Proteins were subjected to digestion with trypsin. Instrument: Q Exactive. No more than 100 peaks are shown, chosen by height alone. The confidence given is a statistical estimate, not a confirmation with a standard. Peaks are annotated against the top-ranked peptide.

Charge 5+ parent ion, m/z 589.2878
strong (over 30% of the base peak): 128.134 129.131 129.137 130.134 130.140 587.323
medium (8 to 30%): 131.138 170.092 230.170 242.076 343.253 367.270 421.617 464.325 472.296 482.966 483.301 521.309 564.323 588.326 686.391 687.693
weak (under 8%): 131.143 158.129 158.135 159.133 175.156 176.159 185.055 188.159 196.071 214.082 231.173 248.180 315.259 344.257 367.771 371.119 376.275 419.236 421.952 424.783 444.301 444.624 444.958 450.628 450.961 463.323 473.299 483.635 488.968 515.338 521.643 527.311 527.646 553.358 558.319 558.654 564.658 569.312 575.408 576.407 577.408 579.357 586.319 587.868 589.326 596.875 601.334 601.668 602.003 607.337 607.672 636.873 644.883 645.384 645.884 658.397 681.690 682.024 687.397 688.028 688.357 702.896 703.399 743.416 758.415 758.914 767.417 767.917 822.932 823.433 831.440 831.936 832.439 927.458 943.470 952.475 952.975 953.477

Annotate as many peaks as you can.
reporter ion at 128.13, reporter ion at 129.13, reporter ion at 129.14, reporter ion at 130.13, reporter ion at 130.14, reporter ion at 131.14, reporter ion at 131.14, cleaved tag at 230.17, cleaved tag iso1 at 231.17, a1 at 315.26, b1 at 343.25, b1 iso1 at 344.26, y2++ at 367.27, y2++ iso1 at 367.77, y1 at 376.28, y5+++ at 421.62, y5+++ iso1 at 421.95, y3++ at 424.78, a2 at 444.30, b2 at 472.30, b2 iso1 at 473.30, b3-H2O at 569.31, b3 at 587.32, b3 iso1 at 588.33, b3 iso2 at 589.33, a4 at 658.40, b4 at 686.39, b4 iso1 at 687.40, b5 at 743.42, b7-H3PO4 at 927.46

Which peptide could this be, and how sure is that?
[TMT6plex]-IEDVGS[Phospho]DEEDDS[Phospho]GK[TMT6plex]DK[TMT6plex]K[TMT6plex]
Probability correct: 0.99

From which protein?
Heat shock protein HSP 90-beta (HSP90AB1, P08238), residues 250 to 266 (other genes whose proteins hold it: 1).